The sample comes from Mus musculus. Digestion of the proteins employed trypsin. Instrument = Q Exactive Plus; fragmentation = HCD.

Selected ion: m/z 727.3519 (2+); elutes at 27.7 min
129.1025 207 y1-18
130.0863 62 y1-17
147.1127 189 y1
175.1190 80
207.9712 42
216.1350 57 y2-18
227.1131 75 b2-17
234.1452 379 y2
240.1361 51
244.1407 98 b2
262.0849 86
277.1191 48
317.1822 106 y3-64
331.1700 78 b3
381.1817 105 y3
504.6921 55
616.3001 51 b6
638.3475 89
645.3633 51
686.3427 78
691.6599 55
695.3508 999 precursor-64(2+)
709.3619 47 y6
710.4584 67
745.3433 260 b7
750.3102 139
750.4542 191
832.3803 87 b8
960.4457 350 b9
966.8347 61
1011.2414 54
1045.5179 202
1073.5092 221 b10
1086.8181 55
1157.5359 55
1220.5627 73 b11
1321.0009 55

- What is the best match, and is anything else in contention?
  SRSPSTESQLM[Oxidation]SK, 99%

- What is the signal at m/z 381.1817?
  The signal at m/z 381.1817 corresponds to y3, namely the last 3 residues (MSK), charge 1+.